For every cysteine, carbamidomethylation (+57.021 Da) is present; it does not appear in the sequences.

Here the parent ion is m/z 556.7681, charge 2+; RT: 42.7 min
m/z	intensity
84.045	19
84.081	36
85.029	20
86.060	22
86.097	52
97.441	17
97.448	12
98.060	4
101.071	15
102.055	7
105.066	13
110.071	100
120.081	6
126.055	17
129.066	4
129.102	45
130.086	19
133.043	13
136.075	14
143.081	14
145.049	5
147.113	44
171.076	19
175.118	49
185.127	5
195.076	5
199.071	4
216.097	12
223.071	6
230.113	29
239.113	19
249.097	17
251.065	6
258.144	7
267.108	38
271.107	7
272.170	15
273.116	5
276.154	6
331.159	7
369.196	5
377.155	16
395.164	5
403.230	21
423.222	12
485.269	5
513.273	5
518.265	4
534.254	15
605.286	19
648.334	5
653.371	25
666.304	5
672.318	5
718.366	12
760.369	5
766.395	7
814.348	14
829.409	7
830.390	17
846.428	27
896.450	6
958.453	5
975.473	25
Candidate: HEQISDLDR (prob. 0.99)
Chemical formula: C45H73N15O18
Precursor mass error: -3.7 ppm
Protein: Tripeptidyl-peptidase 2 (Tpp2, Q64514)
Residues: 894-902
Taxon: Mus musculus
Neutral mass: 1111.522 Da
Order not fixed by the main ion series: S5-D6, L7-D8
Peak identities: 175.118 -> y1, 403.230 -> y3, 605.286 -> y5, 718.366 -> y6, 846.428 -> y7, 975.473 -> y8, 267.108 -> b2, 395.164 -> b3, 273.116 -> y2-NH3, 829.409 -> y7-NH3, 958.453 -> y8-NH3, 249.097 -> b2-H2O, 377.155 -> b3-H2O, 239.113 -> a2, 84.045 -> imm(E-H2O), 86.097 -> imm(L/I), 101.071 -> imm(Q), 102.055 -> imm(E), 110.071 -> imm(H)

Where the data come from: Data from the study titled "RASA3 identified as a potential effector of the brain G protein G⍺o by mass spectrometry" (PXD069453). This sample is of Mus musculus origin. Conditions of this sample: material: whole brain lysate immunoprecipitate; treatment: anti-Gαo IP, GTPγS; dose: 100 µM nucleotide; extract: gel plug in-gel tryptic digest. Protease: trypsin. Mass spectrometer Q Exactive Plus, fragmentation HCD.